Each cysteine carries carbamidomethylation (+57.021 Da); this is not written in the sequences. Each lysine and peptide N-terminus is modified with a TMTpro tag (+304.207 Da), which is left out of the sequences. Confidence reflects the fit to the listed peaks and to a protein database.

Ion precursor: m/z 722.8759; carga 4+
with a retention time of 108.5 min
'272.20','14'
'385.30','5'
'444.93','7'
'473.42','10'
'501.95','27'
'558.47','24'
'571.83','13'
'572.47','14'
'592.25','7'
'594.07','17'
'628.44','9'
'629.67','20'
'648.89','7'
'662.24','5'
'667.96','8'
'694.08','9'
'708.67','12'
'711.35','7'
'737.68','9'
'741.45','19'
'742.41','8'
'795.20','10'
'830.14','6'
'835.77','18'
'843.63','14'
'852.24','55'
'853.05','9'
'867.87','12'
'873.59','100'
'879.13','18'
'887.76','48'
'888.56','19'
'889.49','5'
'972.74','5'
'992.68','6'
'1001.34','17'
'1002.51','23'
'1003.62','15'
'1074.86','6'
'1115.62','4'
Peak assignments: y2 +PR at 272.20, y3 +I at 385.30, y7++ at 571.83, y9++ +ED at 694.08, y10++ +S at 737.68, y11++ +D at 795.20, y12++ +N at 852.24, y13++ +A at 887.76, y13+++ at 592.25, y15++ +GL at 972.74, y15+++ at 648.89, y16++ +G at 1001.34, y16+++ at 667.96, y17++ +F at 1074.86, b2 +CY at 628.44, b3 +L at 741.45, b4++ +F at 444.93, b5++ +G at 473.42, b6 +G at 1002.51, b6++ at 501.95, b7 +L at 1115.62, b7++ at 558.47, b8++ +A at 594.07, b10++ +ND at 708.67, y8++ or y14+++ at 629.67, b3 M+1 at 742.41, b6 M+1 at 1003.62
Peptide call: CYLFGGLANDSEDPKNNIPR
ID confidence: very strong, 99%
PTMs: only the fixed ones
Error: -1.3 ppm
Share of listed intensity explained: 64%
Cleavages seen: 13 of 19
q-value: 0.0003
Protein's organism: Homo sapiens

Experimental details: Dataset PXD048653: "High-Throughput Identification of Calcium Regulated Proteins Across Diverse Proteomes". Species sampled: Homo sapiens. Proteome integral solubility alteration (PISA) thermal stability assays were used to find proteins whose thermostability changes with calcium, across human cell lysate, yeast lysate and mouse mitochondria. In these runs, HEK293T lysates treated with EGTA, calcium, magnesium or calcium plus magnesium were heated over a 42-62 °C gradient, and the soluble fractions were TMTpro-multiplexed and fractionated. Recorded for this sample: strain: HEK293T; material: cell lysate, soluble fraction after heating; treatment: thermal gradient 42-62 °C (PISA); fraction: 2. Protein digestion was performed with trypsin. Instrument used: Orbitrap Eclipse. Fragmentation used: CID. MS2 resolution: low (0.5 m/z tolerance).